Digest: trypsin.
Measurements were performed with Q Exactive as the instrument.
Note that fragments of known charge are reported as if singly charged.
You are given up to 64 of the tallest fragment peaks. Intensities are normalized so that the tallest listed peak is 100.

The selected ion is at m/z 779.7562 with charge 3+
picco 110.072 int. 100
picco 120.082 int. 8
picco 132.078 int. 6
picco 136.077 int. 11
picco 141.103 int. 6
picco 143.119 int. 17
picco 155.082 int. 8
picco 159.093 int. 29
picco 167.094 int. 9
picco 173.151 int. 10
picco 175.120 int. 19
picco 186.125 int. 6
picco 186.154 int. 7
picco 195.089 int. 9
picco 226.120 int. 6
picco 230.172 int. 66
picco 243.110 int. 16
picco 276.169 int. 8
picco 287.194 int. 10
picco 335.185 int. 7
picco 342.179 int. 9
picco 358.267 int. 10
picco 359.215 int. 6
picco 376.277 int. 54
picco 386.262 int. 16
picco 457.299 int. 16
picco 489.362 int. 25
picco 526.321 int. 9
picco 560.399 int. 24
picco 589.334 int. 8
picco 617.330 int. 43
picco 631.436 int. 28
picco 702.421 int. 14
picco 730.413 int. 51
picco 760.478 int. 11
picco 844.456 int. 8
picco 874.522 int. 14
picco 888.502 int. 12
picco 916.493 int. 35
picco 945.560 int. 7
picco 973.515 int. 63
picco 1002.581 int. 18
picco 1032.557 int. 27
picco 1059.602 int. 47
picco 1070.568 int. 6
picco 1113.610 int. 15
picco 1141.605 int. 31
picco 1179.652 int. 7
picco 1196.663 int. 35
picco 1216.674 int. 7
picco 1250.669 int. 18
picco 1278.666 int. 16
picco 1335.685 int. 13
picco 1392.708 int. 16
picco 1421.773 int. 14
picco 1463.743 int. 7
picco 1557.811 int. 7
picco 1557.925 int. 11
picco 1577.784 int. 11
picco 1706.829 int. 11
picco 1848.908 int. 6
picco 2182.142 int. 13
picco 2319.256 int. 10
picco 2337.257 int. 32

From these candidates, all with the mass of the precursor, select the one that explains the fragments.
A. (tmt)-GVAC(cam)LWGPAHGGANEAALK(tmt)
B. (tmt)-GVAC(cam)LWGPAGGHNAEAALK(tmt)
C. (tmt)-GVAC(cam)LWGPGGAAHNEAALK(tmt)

A: (tmt)-GVAC(cam)LWGPAHGGANEAALK(tmt). Count the b and y ions that match: 27 for A, 21 for B and 19 for C.

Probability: 99%
Peak labels: [(110.07, "imm. H"), (155.08, "int GP"), (159.09, "imm. W"), (167.09, "int HG-28"), (195.09, "int HG"), (226.12, "int GPA"), (230.17, "whole tag"), (243.11, "int GAN"), (287.19, "b1"), (358.27, "a2"), (376.28, "y1"), (386.26, "b2"), (457.30, "b3"), (489.36, "y2"), (560.40, "y3"), (589.33, "a4"), (617.33, "b4"), (631.44, "y4"), (702.42, "a5"), (730.41, "b5"), (760.48, "y5"), (874.52, "y6"), (888.50, "a6"), (916.49, "b6"), (945.56, "y7"), (973.52, "b7"), (1002.58, "y8"), (1059.60, "y9"), (1070.57, "b8"), (1113.61, "a9"), (1141.61, "b9"), (1196.66, "y10"), (1250.67, "y11-17"), (1278.67, "b10"), (1335.69, "b11"), (1392.71, "b12"), (1421.77, "y13"), (1463.74, "b13"), (1577.78, "b14"), (1706.83, "b15"), (1848.91, "b17"), (2337.26, "precursor")]